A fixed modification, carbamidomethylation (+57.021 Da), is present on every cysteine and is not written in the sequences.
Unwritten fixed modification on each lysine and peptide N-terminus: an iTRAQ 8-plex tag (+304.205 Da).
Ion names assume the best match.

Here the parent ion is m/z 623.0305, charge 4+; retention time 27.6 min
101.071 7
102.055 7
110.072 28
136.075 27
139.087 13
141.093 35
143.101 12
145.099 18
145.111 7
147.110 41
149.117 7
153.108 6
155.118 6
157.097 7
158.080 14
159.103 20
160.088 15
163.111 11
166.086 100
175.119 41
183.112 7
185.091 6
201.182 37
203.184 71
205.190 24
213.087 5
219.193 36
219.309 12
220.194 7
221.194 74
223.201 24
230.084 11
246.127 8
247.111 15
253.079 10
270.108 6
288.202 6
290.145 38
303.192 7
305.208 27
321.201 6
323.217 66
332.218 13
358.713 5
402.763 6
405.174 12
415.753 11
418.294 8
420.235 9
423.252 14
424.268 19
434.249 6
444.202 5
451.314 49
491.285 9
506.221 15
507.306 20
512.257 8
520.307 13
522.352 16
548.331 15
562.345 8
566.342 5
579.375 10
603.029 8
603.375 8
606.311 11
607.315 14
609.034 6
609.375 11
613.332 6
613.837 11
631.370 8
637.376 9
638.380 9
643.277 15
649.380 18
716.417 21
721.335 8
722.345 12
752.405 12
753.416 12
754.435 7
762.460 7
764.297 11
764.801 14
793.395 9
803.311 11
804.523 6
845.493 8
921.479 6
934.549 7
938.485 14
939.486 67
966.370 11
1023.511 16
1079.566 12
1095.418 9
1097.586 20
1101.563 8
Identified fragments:
y1 +R: 175.12
y2 +D: 290.15
y3 +D: 405.17
y4 +T: 506.22
y5 +H: 643.28
y6 +C: 803.31
y7 +Y: 966.37
y8 +E: 1095.42
y12^2+: 764.30
E immonium: 102.06
H immonium: 110.07
Y immonium: 136.08
y12^2+ M+1: 764.80
Proposed sequence: VM[+15.9949]PSINPDGYEYCHTDDR
ID confidence: likely, 75%
Competing matches: VMP[+15.9949]SINPDGYEYCHTDDR [unlikely, 15%]; another sequence or form [unlikely, 10%]
Too few site-determining ions to place the modification firmly.
Neutral mass: 2488.093 Da

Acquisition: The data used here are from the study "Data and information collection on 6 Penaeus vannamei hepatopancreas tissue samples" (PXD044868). The sample originates from Penaeus vannamei. Sample conditions: material: hepatopancreas; treatment: white spot syndrome virus infection; time: 12 h post infection. The protease here was trypsin. For these measurements the instrument was Q Exactive HF.